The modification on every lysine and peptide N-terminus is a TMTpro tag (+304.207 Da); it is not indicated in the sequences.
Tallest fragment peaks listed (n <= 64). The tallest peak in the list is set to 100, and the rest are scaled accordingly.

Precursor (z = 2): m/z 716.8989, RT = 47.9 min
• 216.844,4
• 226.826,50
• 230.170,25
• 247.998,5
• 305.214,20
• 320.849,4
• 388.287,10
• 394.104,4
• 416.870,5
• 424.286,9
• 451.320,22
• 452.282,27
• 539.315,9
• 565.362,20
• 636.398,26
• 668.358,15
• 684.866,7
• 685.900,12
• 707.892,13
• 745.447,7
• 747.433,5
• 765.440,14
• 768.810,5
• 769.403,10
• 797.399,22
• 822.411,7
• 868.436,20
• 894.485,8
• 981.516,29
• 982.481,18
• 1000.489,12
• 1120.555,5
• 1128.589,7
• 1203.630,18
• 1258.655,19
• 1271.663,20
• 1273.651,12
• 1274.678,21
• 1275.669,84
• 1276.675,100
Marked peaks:
305.214 → whole tag
424.286 → a1
451.320 → y1
452.282 → b1
539.315 → b2
565.362 → y2
636.398 → y3
668.358 → b3
707.892 → precursor-H2O(2+)
747.433 → y4-H2O
765.440 → y4
769.403 → a4
797.399 → b4
868.436 → b5
894.485 → y5
981.516 → y6
982.481 → b6
Possible identities:
#1 FSEEANK	very high
Mass error: -1.6 ppm
Share of listed intensity explained: 39%
Cleavages seen: 6 of 6
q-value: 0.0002
Source protein: Uncharacterized protein (Bd2110, Q6MLA5)
Species: Bdellovibrio bacteriovorus
Observed mass: 1431.783 Da
Order not fixed by the main ion series: none

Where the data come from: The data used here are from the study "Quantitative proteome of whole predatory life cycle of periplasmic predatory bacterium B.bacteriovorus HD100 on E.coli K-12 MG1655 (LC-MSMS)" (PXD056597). In terms of species, the sample is from Bdellovibrio bacteriovorus HD100. Proteolysis: trypsin. MS/MS acquired on Orbitrap Fusion Lumos.